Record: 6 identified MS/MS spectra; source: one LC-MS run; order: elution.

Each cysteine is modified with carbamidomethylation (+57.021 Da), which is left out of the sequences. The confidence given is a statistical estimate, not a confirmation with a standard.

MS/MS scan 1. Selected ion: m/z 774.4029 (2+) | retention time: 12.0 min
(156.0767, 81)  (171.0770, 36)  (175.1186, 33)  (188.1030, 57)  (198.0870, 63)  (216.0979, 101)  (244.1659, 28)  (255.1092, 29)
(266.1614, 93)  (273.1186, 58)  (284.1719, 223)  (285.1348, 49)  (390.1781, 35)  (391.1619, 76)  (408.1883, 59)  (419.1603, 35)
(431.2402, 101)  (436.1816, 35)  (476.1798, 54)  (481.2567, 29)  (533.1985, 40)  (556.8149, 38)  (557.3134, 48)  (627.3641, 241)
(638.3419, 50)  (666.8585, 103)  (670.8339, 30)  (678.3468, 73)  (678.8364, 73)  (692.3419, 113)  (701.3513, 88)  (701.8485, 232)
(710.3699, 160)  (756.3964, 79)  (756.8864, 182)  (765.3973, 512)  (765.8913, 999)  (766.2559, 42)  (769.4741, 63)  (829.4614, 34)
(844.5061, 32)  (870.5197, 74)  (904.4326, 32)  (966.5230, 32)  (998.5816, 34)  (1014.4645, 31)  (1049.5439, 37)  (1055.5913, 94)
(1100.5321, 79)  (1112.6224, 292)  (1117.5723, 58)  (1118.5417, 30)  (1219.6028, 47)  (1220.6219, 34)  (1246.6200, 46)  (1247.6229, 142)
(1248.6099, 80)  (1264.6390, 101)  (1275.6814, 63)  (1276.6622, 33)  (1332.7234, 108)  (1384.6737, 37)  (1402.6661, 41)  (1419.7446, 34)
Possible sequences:
1. QSGYGGQTKPIFHK, 99%
Fragment annotation:
(156.0767, 81)(none)  (171.0770, 36)(none)  (175.1186, 33)(none)  (188.1030, 57)(a2)  (198.0870, 63)(b2-H2O)  (216.0979, 101)(b2)  (244.1659, 28)(none)  (255.1092, 29)(b3-H2O)
(266.1614, 93)(y2-H2O)  (273.1186, 58)(b3)  (284.1719, 223)(y2)  (285.1348, 49)(FH internal)  (390.1781, 35)(none)  (391.1619, 76)(none)  (408.1883, 59)(a4)  (419.1603, 35)(b4-NH3)
(431.2402, 101)(y3)  (436.1816, 35)(b4)  (476.1798, 54)(b5-NH3)  (481.2567, 29)(none)  (533.1985, 40)(b6-NH3)  (556.8149, 38)(y10^2)  (557.3134, 48)(y10^2 M+1)  (627.3641, 241)(none)
(638.3419, 50)(y11^2)  (666.8585, 103)(y12^2)  (670.8339, 30)(none)  (678.3468, 73)(none)  (678.8364, 73)(none)  (692.3419, 113)(b13-H2O^2)  (701.3513, 88)(b13^2)  (701.8485, 232)(y13-NH3^2)
(710.3699, 160)(y13^2)  (756.3964, 79)(none)  (756.8864, 182)(none)  (765.3973, 512)(precursor-H2O^2)  (765.8913, 999)(precursor-NH3^2)  (766.2559, 42)(none)  (769.4741, 63)(y6)  (829.4614, 34)(none)
(844.5061, 32)(none)  (870.5197, 74)(y7)  (904.4326, 32)(none)  (966.5230, 32)(none)  (998.5816, 34)(y8)  (1014.4645, 31)(none)  (1049.5439, 37)(none)  (1055.5913, 94)(y9)
(1100.5321, 79)(b11-NH3)  (1112.6224, 292)(y10)  (1117.5723, 58)(b11)  (1118.5417, 30)(none)  (1219.6028, 47)(none)  (1220.6219, 34)(none)  (1246.6200, 46)(b12-H2O)  (1247.6229, 142)(b12-NH3)
(1248.6099, 80)(none)  (1264.6390, 101)(b12)  (1275.6814, 63)(y11)  (1276.6622, 33)(none)  (1332.7234, 108)(y12)  (1384.6737, 37)(b13-NH3)  (1402.6661, 41)(none)  (1419.7446, 34)(y13)

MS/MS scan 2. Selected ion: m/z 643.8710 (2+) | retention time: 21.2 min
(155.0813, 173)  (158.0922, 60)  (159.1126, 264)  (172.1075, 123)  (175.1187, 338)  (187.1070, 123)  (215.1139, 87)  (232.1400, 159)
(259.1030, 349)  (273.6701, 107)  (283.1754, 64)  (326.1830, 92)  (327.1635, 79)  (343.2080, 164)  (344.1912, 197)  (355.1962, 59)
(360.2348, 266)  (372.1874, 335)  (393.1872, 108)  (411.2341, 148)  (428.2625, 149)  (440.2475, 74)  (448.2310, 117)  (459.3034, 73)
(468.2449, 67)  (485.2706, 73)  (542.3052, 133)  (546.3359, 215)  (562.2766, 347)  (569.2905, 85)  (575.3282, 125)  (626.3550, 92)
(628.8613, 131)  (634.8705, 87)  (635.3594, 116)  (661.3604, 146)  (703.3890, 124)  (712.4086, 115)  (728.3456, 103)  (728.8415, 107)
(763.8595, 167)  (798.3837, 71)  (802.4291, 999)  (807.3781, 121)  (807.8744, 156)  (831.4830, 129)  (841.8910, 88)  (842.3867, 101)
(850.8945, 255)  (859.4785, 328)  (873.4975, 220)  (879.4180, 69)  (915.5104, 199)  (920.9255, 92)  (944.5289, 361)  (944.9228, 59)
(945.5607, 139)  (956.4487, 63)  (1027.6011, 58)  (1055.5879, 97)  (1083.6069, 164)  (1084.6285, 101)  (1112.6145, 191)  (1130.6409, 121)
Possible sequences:
1. SVRAGLQFPVGR, 99%
Fragment annotation:
(155.0813, 173)(none)  (158.0922, 60)(y1-NH3)  (159.1126, 264)(a2)  (172.1075, 123)(none)  (175.1187, 338)(y1)  (187.1070, 123)(b2)  (215.1139, 87)(y2-NH3)  (232.1400, 159)(y2)
(259.1030, 349)(none)  (273.6701, 107)(none)  (283.1754, 64)(none)  (326.1830, 92)(b3-NH3)  (327.1635, 79)(none)  (343.2080, 164)(b3)  (344.1912, 197)(none)  (355.1962, 59)(none)
(360.2348, 266)(none)  (372.1874, 335)(none)  (393.1872, 108)(none)  (411.2341, 148)(y4-NH3)  (428.2625, 149)(y4)  (440.2475, 74)(none)  (448.2310, 117)(none)  (459.3034, 73)(none)
(468.2449, 67)(none)  (485.2706, 73)(none)  (542.3052, 133)(y10-NH3^2)  (546.3359, 215)(none)  (562.2766, 347)(none)  (569.2905, 85)(none)  (575.3282, 125)(y5)  (626.3550, 92)(none)
(628.8613, 131)(none)  (634.8705, 87)(precursor-H2O^2)  (635.3594, 116)(precursor-NH3^2)  (661.3604, 146)(none)  (703.3890, 124)(y6)  (712.4086, 115)(b7)  (728.3456, 103)(none)  (728.8415, 107)(none)
(763.8595, 167)(none)  (798.3837, 71)(none)  (802.4291, 999)(none)  (807.3781, 121)(none)  (807.8744, 156)(none)  (831.4830, 129)(a8)  (841.8910, 88)(none)  (842.3867, 101)(none)
(850.8945, 255)(none)  (859.4785, 328)(b8)  (873.4975, 220)(y8)  (879.4180, 69)(none)  (915.5104, 199)(none)  (920.9255, 92)(none)  (944.5289, 361)(y9)  (944.9228, 59)(none)
(945.5607, 139)(none)  (956.4487, 63)(none)  (1027.6011, 58)(a10)  (1055.5879, 97)(b10)  (1083.6069, 164)(y10-NH3)  (1084.6285, 101)(a11)  (1112.6145, 191)(b11)  (1130.6409, 121)(none)

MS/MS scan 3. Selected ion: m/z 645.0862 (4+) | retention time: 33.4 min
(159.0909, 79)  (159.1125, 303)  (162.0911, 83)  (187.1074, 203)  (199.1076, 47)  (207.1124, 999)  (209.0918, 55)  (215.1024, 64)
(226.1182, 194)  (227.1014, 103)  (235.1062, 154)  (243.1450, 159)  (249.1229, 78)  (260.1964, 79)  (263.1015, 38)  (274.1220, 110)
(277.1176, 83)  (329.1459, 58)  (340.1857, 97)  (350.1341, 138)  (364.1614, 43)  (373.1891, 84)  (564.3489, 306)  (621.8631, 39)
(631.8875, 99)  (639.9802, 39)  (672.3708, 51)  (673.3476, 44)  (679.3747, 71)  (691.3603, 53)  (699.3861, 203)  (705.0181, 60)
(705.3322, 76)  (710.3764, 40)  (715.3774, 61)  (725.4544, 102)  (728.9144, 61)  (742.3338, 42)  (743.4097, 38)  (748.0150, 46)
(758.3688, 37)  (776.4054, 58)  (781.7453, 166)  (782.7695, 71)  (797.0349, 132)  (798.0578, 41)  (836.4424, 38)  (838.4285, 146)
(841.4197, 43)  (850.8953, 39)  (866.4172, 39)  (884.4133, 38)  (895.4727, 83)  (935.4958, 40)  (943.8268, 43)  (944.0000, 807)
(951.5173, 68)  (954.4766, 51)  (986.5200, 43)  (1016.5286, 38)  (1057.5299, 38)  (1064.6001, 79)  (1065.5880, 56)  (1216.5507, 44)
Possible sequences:
1. SFDVNKPGFEVDDIRGGVAGGSILK, 90%
Fragment annotation:
(159.0909, 79)(none)  (159.1125, 303)(none)  (162.0911, 83)(none)  (187.1074, 203)(DV-CO internal)  (199.1076, 47)(none)  (207.1124, 999)(a2)  (209.0918, 55)(none)  (215.1024, 64)(DV internal)
(226.1182, 194)(none)  (227.1014, 103)(none)  (235.1062, 154)(b2)  (243.1450, 159)(NK internal)  (249.1229, 78)(FE-CO internal)  (260.1964, 79)(y2)  (263.1015, 38)(FD internal)  (274.1220, 110)(none)
(277.1176, 83)(FE internal)  (329.1459, 58)(DVN internal)  (340.1857, 97)(none)  (350.1341, 138)(b3)  (364.1614, 43)(none)  (373.1891, 84)(none)  (564.3489, 306)(y12^2)  (621.8631, 39)(y13^2)
(631.8875, 99)(none)  (639.9802, 39)(none)  (672.3708, 51)(y20^3)  (673.3476, 44)(none)  (679.3747, 71)(y14^2)  (691.3603, 53)(none)  (699.3861, 203)(none)  (705.0181, 60)(none)
(705.3322, 76)(none)  (710.3764, 40)(y21^3)  (715.3774, 61)(none)  (725.4544, 102)(none)  (728.9144, 61)(y15^2)  (742.3338, 42)(none)  (743.4097, 38)(y22^3)  (748.0150, 46)(none)
(758.3688, 37)(none)  (776.4054, 58)(none)  (781.7453, 166)(y23^3)  (782.7695, 71)(none)  (797.0349, 132)(none)  (798.0578, 41)(none)  (836.4424, 38)(none)  (838.4285, 146)(none)
(841.4197, 43)(none)  (850.8953, 39)(none)  (866.4172, 39)(none)  (884.4133, 38)(none)  (895.4727, 83)(y18^2)  (935.4958, 40)(y19-NH3^2)  (943.8268, 43)(none)  (944.0000, 807)(y19^2)
(951.5173, 68)(none)  (954.4766, 51)(none)  (986.5200, 43)(none)  (1016.5286, 38)(none)  (1057.5299, 38)(none)  (1064.6001, 79)(none)  (1065.5880, 56)(none)  (1216.5507, 44)(none)

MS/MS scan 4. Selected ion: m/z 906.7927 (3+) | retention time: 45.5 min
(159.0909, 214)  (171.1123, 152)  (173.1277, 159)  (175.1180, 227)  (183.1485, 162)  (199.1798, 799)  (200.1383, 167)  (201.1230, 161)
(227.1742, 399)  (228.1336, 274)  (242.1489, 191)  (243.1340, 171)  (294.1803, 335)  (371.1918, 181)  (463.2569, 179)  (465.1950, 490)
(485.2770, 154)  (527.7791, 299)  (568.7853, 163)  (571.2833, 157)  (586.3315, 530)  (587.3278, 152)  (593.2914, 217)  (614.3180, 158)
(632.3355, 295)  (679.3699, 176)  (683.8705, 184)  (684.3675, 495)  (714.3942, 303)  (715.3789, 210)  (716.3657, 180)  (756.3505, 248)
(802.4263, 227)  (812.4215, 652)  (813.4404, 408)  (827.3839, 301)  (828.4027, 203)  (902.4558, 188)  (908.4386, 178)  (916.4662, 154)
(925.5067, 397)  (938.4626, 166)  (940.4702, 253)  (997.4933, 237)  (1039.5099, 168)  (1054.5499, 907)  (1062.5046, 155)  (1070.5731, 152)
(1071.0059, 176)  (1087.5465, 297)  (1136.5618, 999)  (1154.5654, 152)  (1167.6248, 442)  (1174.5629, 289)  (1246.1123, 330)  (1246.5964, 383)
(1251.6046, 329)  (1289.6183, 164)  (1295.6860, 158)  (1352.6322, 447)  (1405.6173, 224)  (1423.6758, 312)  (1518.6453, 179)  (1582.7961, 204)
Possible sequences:
1. RELDGIQIELQATDPTEMGLDVFK, 99%
Fragment annotation:
(159.0909, 214)(none)  (171.1123, 152)(none)  (173.1277, 159)(none)  (175.1180, 227)(none)  (183.1485, 162)(none)  (199.1798, 799)(none)  (200.1383, 167)(none)  (201.1230, 161)(none)
(227.1742, 399)(none)  (228.1336, 274)(none)  (242.1489, 191)(none)  (243.1340, 171)(none)  (294.1803, 335)(y2)  (371.1918, 181)(QIE internal)  (463.2569, 179)(b8^2)  (465.1950, 490)(none)
(485.2770, 154)(none)  (527.7791, 299)(b9^2)  (568.7853, 163)(y10^2)  (571.2833, 157)(b5)  (586.3315, 530)(none)  (587.3278, 152)(none)  (593.2914, 217)(none)  (614.3180, 158)(none)
(632.3355, 295)(none)  (679.3699, 176)(none)  (683.8705, 184)(b12^2)  (684.3675, 495)(b6)  (714.3942, 303)(none)  (715.3789, 210)(none)  (716.3657, 180)(none)  (756.3505, 248)(none)
(802.4263, 227)(none)  (812.4215, 652)(b7)  (813.4404, 408)(none)  (827.3839, 301)(none)  (828.4027, 203)(none)  (902.4558, 188)(none)  (908.4386, 178)(none)  (916.4662, 154)(none)
(925.5067, 397)(b8)  (938.4626, 166)(y8)  (940.4702, 253)(none)  (997.4933, 237)(none)  (1039.5099, 168)(y9)  (1054.5499, 907)(b9)  (1062.5046, 155)(none)  (1070.5731, 152)(none)
(1071.0059, 176)(none)  (1087.5465, 297)(none)  (1136.5618, 999)(y10)  (1154.5654, 152)(b21-H2O^2)  (1167.6248, 442)(b10)  (1174.5629, 289)(none)  (1246.1123, 330)(none)  (1246.5964, 383)(none)
(1251.6046, 329)(none)  (1289.6183, 164)(none)  (1295.6860, 158)(b11)  (1352.6322, 447)(y12)  (1405.6173, 224)(none)  (1423.6758, 312)(y13)  (1518.6453, 179)(none)  (1582.7961, 204)(b14)

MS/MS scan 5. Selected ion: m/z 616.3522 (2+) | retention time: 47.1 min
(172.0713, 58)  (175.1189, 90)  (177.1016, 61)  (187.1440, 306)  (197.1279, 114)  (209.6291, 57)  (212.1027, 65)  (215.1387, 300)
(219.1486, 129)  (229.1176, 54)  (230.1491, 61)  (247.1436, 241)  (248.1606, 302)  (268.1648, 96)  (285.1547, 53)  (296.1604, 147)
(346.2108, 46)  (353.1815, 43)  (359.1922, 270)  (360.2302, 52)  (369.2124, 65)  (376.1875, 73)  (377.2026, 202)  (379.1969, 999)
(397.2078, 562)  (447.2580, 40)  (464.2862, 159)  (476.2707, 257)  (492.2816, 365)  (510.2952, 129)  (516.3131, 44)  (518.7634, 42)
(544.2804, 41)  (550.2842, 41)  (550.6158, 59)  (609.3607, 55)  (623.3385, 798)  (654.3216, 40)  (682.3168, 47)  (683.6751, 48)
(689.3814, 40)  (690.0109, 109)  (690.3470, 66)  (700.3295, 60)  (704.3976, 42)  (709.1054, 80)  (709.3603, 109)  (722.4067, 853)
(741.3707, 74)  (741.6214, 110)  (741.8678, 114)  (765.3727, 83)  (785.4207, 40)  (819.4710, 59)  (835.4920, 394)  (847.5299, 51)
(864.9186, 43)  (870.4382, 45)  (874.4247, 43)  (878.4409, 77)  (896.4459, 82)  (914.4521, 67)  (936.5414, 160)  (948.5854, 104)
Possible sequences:
1. [Gln->pyro-Glu]-QALTLVFVETK, 99%
Fragment annotation:
(172.0713, 58)(none)  (175.1189, 90)(none)  (177.1016, 61)(none)  (187.1440, 306)(LT-CO internal)  (197.1279, 114)(LT-H2O internal)  (209.6291, 57)(none)  (212.1027, 65)(none)  (215.1387, 300)(LT internal)
(219.1486, 129)(VF-CO internal)  (229.1176, 54)(VE internal)  (230.1491, 61)(y2-H2O)  (247.1436, 241)(VF internal)  (248.1606, 302)(y2)  (268.1648, 96)(a3)  (285.1547, 53)(none)  (296.1604, 147)(b3)
(346.2108, 46)(VFV internal)  (353.1815, 43)(none)  (359.1922, 270)(y3-H2O)  (360.2302, 52)(LVF internal)  (369.2124, 65)(a4)  (376.1875, 73)(FVE internal)  (377.2026, 202)(y3)  (379.1969, 999)(b4-H2O)
(397.2078, 562)(b4)  (447.2580, 40)(none)  (464.2862, 159)(none)  (476.2707, 257)(y4)  (492.2816, 365)(b5-H2O)  (510.2952, 129)(b5)  (516.3131, 44)(y9-H2O^2)  (518.7634, 42)(none)
(544.2804, 41)(none)  (550.2842, 41)(none)  (550.6158, 59)(none)  (609.3607, 55)(b6)  (623.3385, 798)(y5)  (654.3216, 40)(none)  (682.3168, 47)(none)  (683.6751, 48)(none)
(689.3814, 40)(none)  (690.0109, 109)(none)  (690.3470, 66)(none)  (700.3295, 60)(none)  (704.3976, 42)(y6-H2O)  (709.1054, 80)(none)  (709.3603, 109)(none)  (722.4067, 853)(y6)
(741.3707, 74)(none)  (741.6214, 110)(none)  (741.8678, 114)(none)  (765.3727, 83)(none)  (785.4207, 40)(none)  (819.4710, 59)(none)  (835.4920, 394)(y7)  (847.5299, 51)(none)
(864.9186, 43)(none)  (870.4382, 45)(none)  (874.4247, 43)(none)  (878.4409, 77)(none)  (896.4459, 82)(none)  (914.4521, 67)(none)  (936.5414, 160)(y8)  (948.5854, 104)(none)

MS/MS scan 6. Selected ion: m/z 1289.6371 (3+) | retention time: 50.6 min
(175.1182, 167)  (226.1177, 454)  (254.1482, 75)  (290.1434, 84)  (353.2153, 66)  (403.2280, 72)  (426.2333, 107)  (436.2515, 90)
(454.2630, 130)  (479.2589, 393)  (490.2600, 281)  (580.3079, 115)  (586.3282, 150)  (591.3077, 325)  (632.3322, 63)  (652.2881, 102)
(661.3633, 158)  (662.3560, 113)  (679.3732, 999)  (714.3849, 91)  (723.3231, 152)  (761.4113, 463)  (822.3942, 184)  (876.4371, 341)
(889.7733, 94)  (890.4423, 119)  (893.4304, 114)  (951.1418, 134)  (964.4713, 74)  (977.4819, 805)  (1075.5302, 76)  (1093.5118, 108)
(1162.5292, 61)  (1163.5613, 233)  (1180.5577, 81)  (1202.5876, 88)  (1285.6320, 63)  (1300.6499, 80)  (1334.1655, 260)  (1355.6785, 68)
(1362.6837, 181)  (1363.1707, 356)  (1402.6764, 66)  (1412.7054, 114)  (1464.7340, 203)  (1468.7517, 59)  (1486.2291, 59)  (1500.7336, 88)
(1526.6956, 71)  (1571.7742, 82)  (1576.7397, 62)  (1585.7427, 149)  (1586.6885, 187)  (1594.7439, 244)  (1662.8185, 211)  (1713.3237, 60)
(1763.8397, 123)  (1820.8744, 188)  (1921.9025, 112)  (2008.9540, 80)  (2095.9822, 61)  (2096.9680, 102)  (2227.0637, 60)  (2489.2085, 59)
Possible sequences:
1. VTPQPGVPPEEAGAAVAAESSTGIWTTVWTDGLTSLDR, 90%
Fragment annotation:
(175.1182, 167)(y1)  (226.1177, 454)(PQ internal)  (254.1482, 75)(PGV internal)  (290.1434, 84)(y2)  (353.2153, 66)(none)  (403.2280, 72)(y3)  (426.2333, 107)(b4)  (436.2515, 90)(none)
(454.2630, 130)(none)  (479.2589, 393)(PQPGV internal)  (490.2600, 281)(y4)  (580.3079, 115)(b6)  (586.3282, 150)(none)  (591.3077, 325)(y5)  (632.3322, 63)(none)  (652.2881, 102)(none)
(661.3633, 158)(b7-H2O)  (662.3560, 113)(b7-NH3)  (679.3732, 999)(b7)  (714.3849, 91)(none)  (723.3231, 152)(none)  (761.4113, 463)(y7)  (822.3942, 184)(none)  (876.4371, 341)(y8)
(889.7733, 94)(none)  (890.4423, 119)(none)  (893.4304, 114)(none)  (951.1418, 134)(none)  (964.4713, 74)(none)  (977.4819, 805)(y9)  (1075.5302, 76)(none)  (1093.5118, 108)(none)
(1162.5292, 61)(none)  (1163.5613, 233)(y10)  (1180.5577, 81)(none)  (1202.5876, 88)(b12)  (1285.6320, 63)(none)  (1300.6499, 80)(none)  (1334.1655, 260)(none)  (1355.6785, 68)(none)
(1362.6837, 181)(none)  (1363.1707, 356)(none)  (1402.6764, 66)(none)  (1412.7054, 114)(none)  (1464.7340, 203)(y13)  (1468.7517, 59)(none)  (1486.2291, 59)(none)  (1500.7336, 88)(none)
(1526.6956, 71)(none)  (1571.7742, 82)(none)  (1576.7397, 62)(none)  (1585.7427, 149)(y31-H2O^2)  (1586.6885, 187)(none)  (1594.7439, 244)(none)  (1662.8185, 211)(none)  (1713.3237, 60)(none)
(1763.8397, 123)(none)  (1820.8744, 188)(none)  (1921.9025, 112)(none)  (2008.9540, 80)(none)  (2095.9822, 61)(none)  (2096.9680, 102)(none)  (2227.0637, 60)(none)  (2489.2085, 59)(none)

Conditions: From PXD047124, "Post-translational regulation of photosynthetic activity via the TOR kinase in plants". Taxonomy: Nicotiana benthamiana. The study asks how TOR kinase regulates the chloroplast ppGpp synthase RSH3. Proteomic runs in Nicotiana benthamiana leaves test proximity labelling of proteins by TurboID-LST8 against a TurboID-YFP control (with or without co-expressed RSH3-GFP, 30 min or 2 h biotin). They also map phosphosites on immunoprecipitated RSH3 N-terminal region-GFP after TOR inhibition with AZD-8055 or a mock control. Experimental condition: material: leaf; treatment: vehicle (DMSO). The peptides result from digestion with trypsin. The instrument in this experiment was Q Exactive; ions were fragmented by HCD.